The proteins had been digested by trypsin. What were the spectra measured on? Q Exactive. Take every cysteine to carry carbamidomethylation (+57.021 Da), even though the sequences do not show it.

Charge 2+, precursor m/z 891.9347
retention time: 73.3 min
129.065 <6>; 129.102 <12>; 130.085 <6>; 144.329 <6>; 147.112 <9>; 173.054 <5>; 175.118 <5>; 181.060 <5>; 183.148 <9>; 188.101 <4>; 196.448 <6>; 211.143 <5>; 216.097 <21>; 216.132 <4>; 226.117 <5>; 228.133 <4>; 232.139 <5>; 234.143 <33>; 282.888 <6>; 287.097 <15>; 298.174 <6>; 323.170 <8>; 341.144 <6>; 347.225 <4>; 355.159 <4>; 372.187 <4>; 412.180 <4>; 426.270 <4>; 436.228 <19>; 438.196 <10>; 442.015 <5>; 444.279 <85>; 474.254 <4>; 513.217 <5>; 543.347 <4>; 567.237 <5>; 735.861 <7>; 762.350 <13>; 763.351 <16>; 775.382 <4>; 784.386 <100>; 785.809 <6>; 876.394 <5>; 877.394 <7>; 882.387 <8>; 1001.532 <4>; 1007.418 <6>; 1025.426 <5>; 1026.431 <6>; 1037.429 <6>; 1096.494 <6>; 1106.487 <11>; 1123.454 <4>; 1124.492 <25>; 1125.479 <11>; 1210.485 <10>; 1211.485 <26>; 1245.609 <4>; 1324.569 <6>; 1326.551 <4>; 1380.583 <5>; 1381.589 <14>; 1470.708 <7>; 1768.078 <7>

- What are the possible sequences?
  TNPPQDEGWNTVPISK
P(correct): 99%
Competing matches: none

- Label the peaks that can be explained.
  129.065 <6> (none); 129.102 <12> (y1-H2O); 130.085 <6> (y1-NH3); 144.329 <6> (none); 147.112 <9> (y1); 173.054 <5> (none); 175.118 <5> (none); 181.060 <5> (none); 183.148 <9> (int(PI-CO)); 188.101 <4> (a2); 196.448 <6> (none); 211.143 <5> (int(PI)); 216.097 <21> (b2); 216.132 <4> (y2-H2O); 226.117 <5> (int(PQ)); 228.133 <4> (none); 232.139 <5> (none); 234.143 <33> (y2); 282.888 <6> (none); 287.097 <15> (none); 298.174 <6> (int(TVP)); 323.170 <8> (int(PPQ)); 341.144 <6> (int(PQD)); 347.225 <4> (y3); 355.159 <4> (none); 372.187 <4> (none); 412.180 <4> (none); 426.270 <4> (y4-H2O); 436.228 <19> (none); 438.196 <10> (int(PPQD)); 442.015 <5> (none); 444.279 <85> (y4); 474.254 <4> (none); 513.217 <5> (none); 543.347 <4> (y5); 567.237 <5> (int(PPQDE)); 735.861 <7> (y13++); 762.350 <13> (none); 763.351 <16> (none); 775.382 <4> (y14-H2O++); 784.386 <100> (y14++); 785.809 <6> (none); 876.394 <5> (none); 877.394 <7> (none); 882.387 <8> (none); 1001.532 <4> (y9); 1007.418 <6> (b9-H2O); 1025.426 <5> (b9); 1026.431 <6> (b9 M+1); 1037.429 <6> (none); 1096.494 <6> (none); 1106.487 <11> (none); 1123.454 <4> (none); 1124.492 <25> (none); 1125.479 <11> (none); 1210.485 <10> (none); 1211.485 <26> (none); 1245.609 <4> (y11); 1324.569 <6> (none); 1326.551 <4> (none); 1380.583 <5> (none); 1381.589 <14> (none); 1470.708 <7> (y13); 1768.078 <7> (none)
Likely also present: GDNLGLSSCNPNDGFGR [z=2] - b2 173.054, y1 175.118, y2 232.139, b3 287.097, y4 436.228, y7 762.350, y8 876.394, y10 1123.454, y11 1210.485, y13 1380.583